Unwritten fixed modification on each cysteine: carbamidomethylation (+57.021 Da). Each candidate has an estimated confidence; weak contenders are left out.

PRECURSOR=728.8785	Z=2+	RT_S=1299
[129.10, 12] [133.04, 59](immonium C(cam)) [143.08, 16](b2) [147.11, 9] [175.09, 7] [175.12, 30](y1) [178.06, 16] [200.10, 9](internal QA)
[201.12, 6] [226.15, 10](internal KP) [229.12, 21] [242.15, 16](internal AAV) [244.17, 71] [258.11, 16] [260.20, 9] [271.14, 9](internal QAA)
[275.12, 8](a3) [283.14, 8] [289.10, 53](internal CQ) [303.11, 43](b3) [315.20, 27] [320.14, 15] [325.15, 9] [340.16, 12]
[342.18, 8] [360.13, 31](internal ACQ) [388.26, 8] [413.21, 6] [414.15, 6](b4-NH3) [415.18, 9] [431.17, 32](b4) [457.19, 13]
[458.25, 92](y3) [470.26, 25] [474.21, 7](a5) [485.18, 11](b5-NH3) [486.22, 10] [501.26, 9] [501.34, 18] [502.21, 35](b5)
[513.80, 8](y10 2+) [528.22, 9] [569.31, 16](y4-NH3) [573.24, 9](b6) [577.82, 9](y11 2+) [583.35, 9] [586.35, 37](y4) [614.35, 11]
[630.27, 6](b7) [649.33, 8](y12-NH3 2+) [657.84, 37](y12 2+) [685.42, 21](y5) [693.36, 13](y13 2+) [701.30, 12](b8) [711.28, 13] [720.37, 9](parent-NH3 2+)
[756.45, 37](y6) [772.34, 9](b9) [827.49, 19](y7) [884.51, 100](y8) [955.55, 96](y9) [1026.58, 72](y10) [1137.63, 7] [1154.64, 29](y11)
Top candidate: AACQAAGAAVKPWR
Confidence in the match: near certain
Alternative assignments: none in contention
Elemental formula: C63H101N21O17S | Precursor error: +1.3 ppm | Bond coverage: 12 of 13 | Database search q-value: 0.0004 | Observed mass: 1455.742 Da

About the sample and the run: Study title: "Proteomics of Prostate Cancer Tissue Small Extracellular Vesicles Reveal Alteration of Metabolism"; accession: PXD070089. This one is from Mus musculus. Sample details: material: prostate tissue small extracellular vesicles; extract: ultracentrifugation with iodixanol density cushion. The protease used was trypsin. MS/MS on Q Exactive HF, fragmentation by HCD.